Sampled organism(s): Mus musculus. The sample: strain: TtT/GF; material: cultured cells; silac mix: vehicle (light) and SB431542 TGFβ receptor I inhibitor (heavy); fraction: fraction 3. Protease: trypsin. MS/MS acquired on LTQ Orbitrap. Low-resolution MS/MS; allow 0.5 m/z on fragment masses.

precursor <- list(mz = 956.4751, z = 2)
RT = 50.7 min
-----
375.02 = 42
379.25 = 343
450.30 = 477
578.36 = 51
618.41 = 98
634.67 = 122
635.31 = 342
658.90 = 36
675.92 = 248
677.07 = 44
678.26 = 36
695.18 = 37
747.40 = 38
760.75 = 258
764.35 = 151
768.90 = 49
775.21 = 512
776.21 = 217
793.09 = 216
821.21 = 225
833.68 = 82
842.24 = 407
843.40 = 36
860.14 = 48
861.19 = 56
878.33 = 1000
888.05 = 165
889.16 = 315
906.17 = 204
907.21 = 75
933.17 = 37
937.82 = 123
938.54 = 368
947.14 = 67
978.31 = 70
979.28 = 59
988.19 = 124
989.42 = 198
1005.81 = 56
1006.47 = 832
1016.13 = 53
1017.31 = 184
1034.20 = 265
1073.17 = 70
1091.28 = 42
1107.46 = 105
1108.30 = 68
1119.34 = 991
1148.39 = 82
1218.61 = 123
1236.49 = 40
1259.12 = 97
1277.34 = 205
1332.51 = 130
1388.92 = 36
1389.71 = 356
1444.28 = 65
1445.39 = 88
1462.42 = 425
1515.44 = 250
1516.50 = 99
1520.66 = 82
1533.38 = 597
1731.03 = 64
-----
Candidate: EVYMGNVIQGGEGQAPTR[+6.0201] (99%)
PTMs: a heavy SILAC label on R18 | Calculated mass: 1910.9252 Da | Matched intensity: 82% | Bonds covered: 14 of 17 | Precursor neutral mass: 1910.936 Da | Order taken from the database: E1-V2, P16-R18
Peak identities: 375.02 (b3-NH3+); 379.25 (y3+); 450.30 (y4+); 578.36 (y5+); 635.31 (y6+); 675.92 (b6-H2O+); 695.18 (y14++); 760.75 (y15++); 764.35 (y7+); 775.21 (b7-H2O+); 793.09 (b7+); 821.21 (y8+); 842.24 (y16++); 860.14 (y9-H2O+); 861.19 (y9-NH3+); 878.33 (y9+); 888.05 (b8-H2O+); 889.16 (b8-NH3+); 906.17 (b8+); 907.21 (b8+ isotope); 947.14 (precursor-H2O++); 988.19 (y10-H2O+); 1006.47 (y10+); 1016.13 (b9-H2O+); 1017.31 (b9-NH3+); 1034.20 (b9+); 1073.17 (b10-H2O+); 1091.28 (b10+); 1119.34 (y11+); 1148.39 (b11+); 1218.61 (y12+); 1277.34 (b12+); 1332.51 (y13+); 1389.71 (y14+); 1444.28 (b14-H2O+); 1445.39 (b14-NH3+); 1462.42 (b14+); 1515.44 (b15-H2O+); 1520.66 (y15+); 1533.38 (b15+)